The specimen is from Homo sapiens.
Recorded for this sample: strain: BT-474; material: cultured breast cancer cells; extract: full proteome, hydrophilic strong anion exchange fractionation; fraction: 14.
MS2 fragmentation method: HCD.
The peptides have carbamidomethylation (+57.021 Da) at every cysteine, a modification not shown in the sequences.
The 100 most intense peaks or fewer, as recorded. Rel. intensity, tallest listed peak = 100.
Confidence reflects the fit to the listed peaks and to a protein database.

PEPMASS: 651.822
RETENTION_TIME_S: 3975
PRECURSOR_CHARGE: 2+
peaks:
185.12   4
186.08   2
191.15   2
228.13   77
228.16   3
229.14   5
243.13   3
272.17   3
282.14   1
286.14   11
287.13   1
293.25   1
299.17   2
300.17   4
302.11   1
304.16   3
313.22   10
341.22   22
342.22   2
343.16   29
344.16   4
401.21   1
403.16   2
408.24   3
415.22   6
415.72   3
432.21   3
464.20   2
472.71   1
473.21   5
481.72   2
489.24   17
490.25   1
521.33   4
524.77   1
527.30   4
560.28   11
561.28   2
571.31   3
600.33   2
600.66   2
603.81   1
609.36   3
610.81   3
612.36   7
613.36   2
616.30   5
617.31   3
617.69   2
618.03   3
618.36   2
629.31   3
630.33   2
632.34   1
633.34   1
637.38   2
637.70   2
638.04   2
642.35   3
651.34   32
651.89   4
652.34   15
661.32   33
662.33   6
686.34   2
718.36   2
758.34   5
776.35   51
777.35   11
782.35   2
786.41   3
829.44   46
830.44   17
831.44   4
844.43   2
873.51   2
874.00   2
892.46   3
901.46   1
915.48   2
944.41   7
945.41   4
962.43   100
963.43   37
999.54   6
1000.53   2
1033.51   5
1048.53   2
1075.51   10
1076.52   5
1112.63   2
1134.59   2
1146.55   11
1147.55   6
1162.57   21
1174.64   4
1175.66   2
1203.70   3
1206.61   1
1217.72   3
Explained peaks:
y2: 304.16
y3: 432.21
y4: 489.24
y5: 560.28
y6: 661.32
y7: 776.35
y8: 962.43
y8^2: 481.72
y9: 1075.51
y10: 1146.55
b2: 228.13
b3: 341.22
b4: 527.30
y2-NH3: 287.13
y7-H2O: 758.34
y8-H2O: 944.41
y8-H2O^2: 472.71
y8-NH3^2: 473.21
a3: 313.22
internal IW: 300.17
internal WDT: 403.16
b2 M+1: 229.14
y4 M+1: 490.25
y5 M+1: 561.28
y6 M+1: 662.33
y7 M+1: 777.35
y8-H2O M+1: 945.41
y8 M+1: 963.43
y9 M+1: 1076.52
y10 M+1: 1147.55
Best hit: [Carbamyl]-LAIWDTAGQER
Certainty: 0.99
Mods: carbamylation on the N-terminus | Cleavages seen: 9 of 10 | Precursor neutral mass: 1301.629 Da | Order not fixed by the main ion series: E10-R11